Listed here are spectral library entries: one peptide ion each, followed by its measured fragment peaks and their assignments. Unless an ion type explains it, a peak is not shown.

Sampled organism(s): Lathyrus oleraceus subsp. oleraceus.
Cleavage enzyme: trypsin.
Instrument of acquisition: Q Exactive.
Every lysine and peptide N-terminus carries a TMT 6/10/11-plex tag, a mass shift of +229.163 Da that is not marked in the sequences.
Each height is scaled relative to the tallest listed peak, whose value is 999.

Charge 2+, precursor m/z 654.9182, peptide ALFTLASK
120.081;93 = immonium F
230.170;999 = whole tag
273.212;258 = a1+
301.207;518 = b1+
344.196;42 = internal LFT-H2O
362.208;27 = internal LFT
376.276;277 = y1+
386.296;121 = a2+
414.291;412 = b2+
463.309;224 = y2+
516.336;21 = y3-H2O+
533.366;92 = a3+
534.345;240 = y3+
561.359;229 = b3+
634.413;50 = a4+
644.397;101 = b4-H2O+
647.430;135 = y4+
662.408;314 = b4+
747.495;54 = a5+
748.475;177 = y5+
757.483;59 = b5-H2O+
775.493;166 = b5+
846.530;121 = b6+
895.544;147 = y6+
933.562;30 = b7+
1008.625;97 = y7+
1308.829;516 = parent+
Posterior probability: 99%

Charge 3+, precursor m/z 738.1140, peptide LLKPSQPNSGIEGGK
230.170;999 = whole tag
315.260;158 = a1+
343.254;237 = b1+
356.157;32 = internal PNSG
376.276;83 = y1+
428.344;44 = a2+
433.297;64 = y2+
456.337;187 = b2+
490.318;453 = y3+
524.250;25 = internal PSQPN
601.351;51 = y4-H2O+
619.361;309 = y4+
732.447;116 = y5+
740.947;41 = b10++
785.602;151 = a3+
789.470;165 = y6+
813.598;520 = b3+
876.502;180 = y7+
990.547;38 = y8+
997.679;254 = b5+
1087.601;290 = y9+
1097.746;570 = a6+
1125.739;435 = b6+
1198.614;34 = y10-NH3+
1308.843;112 = a8+
1336.835;69 = b8+
1399.738;82 = y12+
Posterior probability: 99%

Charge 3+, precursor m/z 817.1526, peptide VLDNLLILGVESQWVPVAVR
157.097;64 = internal GV
159.092;117 = immonium W
169.134;102 = internal VP-CO
171.113;56 = internal LG
175.119;219 = y1+
197.129;129 = internal VP
199.071;29 = internal ES-H2O
199.180;87 = internal LL-CO
216.098;47 = internal SQ
217.083;30 = internal ES
227.176;56 = internal LL
229.118;56 = internal LD
230.170;129 = whole tag
268.166;121 = internal PVA
274.188;36 = y2+
286.140;46 = internal GVE
329.239;85 = b1+
345.226;67 = y3+
442.322;68 = b2+
524.320;53 = y5-NH3+
541.346;512 = y5+
557.348;219 = b3+
640.414;123 = y6+
671.391;577 = b4+
756.482;155 = a5+
784.477;961 = b5+
826.495;279 = y7+
897.560;999 = b6+
1010.643;179 = b7+
1041.582;183 = y9+
1170.638;80 = y10+
1326.712;127 = y12+
Posterior probability: 99%